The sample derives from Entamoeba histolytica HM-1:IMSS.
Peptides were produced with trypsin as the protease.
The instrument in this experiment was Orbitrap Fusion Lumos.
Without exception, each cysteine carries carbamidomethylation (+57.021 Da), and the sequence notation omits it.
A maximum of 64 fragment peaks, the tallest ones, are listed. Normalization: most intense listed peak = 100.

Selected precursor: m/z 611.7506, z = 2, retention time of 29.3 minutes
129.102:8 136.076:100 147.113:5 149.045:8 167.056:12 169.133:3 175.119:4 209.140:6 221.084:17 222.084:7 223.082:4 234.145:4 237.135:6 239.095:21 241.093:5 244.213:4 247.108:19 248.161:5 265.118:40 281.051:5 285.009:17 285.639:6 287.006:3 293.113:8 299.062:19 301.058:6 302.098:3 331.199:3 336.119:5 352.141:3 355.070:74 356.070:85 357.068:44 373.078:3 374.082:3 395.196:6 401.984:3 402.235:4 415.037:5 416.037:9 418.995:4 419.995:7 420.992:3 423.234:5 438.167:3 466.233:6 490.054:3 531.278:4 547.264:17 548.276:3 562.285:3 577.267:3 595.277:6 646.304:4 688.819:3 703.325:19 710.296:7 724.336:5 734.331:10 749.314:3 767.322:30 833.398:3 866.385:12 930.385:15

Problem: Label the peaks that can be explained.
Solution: y1 147.11, y2 248.16, y3 395.20, y4 466.23, y5 595.28, y6 710.30, y7 767.32, y8 930.39, b2 293.11, y1-H2O 129.10, y3-CH4SO 331.20, y4-CH4SO 402.24, y5-CH4SO 531.28, y5-H2O 577.27, y6-CH4SO 646.30, y7-CH4SO 703.33, y7-H2O 749.31, y8-CH4SO 866.39, b3-H2O 438.17, a2 265.12, internal-GDE 302.10, internal-YGD 336.12, Imm-Y 136.08

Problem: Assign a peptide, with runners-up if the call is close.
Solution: EYYGDEAM[Oxidation]TK (prob. 0.99)